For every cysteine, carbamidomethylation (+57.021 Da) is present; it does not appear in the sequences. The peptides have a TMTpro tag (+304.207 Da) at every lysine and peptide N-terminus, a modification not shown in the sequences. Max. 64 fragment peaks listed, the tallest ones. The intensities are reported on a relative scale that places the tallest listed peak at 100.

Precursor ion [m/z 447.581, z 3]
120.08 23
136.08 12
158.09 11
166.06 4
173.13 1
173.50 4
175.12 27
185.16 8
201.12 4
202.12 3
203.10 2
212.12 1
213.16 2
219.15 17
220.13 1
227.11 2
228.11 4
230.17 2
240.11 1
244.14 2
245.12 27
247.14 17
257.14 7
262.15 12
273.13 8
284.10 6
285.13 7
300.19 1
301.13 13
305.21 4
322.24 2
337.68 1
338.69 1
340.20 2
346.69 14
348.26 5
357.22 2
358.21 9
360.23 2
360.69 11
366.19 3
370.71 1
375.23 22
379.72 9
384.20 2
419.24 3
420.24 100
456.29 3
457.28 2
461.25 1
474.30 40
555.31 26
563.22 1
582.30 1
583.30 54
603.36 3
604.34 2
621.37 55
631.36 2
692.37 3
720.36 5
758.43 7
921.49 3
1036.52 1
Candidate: DYHFVISR
Confidence in the match: 99%
Other possibilities: none
Modifications: only the fixed ones
Molecular formula: C56[13C]7H94N14[15N]2O16
Calculated mass: 1339.7209 Da
Explained intensity: 89%
Backbone bonds with an ion: 7 of 7
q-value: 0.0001
Source protein: Disks large homolog 2 (Dlg2, Q63622)
Precursor neutral mass: 1339.721 Da
Order taken from the database: none
Annotation: {"b1": 420.24, "y5": 621.37, "b2": 583.30, "y4": 474.30, "y1": 175.12, "y2-17": 245.12, "a2": 555.31, "imm F": 120.08, "y3": 375.23, "internal FV-28": 219.15, "internal FV": 247.14, "internal YH": 301.13, "y2": 262.15, "imm Y": 136.08, "b3^2+": 360.69, "y1-17": 158.09, "y6^2+": 379.72, "y3-17": 358.21, "internal YH-28": 273.13, "internal VI-28": 185.16, "internal HF-28": 257.14, "internal HF": 285.13, "y6": 758.43, "b3": 720.36, "internal IS": 201.12, "intact tag": 305.21, "y5-18": 603.36, "y7": 921.49, "a3": 692.37, "y4-18": 456.29, "internal HFV": 384.20, "y3-18": 357.22, "internal VI": 213.16, "y2-18": 244.14, "y4-17": 457.28, "y5-17": 604.34, "internal FVI": 360.23, "internal IS-28": 173.13, "y6-18^2+": 370.71, "y7^2+": 461.25, "internal VIS": 300.19}

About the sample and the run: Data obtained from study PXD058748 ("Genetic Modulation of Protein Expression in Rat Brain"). The sample derives from Rattus norvegicus. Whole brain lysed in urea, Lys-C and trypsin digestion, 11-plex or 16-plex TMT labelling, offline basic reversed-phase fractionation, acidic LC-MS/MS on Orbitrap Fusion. Sample details: material: whole brain. Proteins were proteolysed with trypsin. The mass spectrometer used was Orbitrap Fusion, with HCD as the fragmentation method.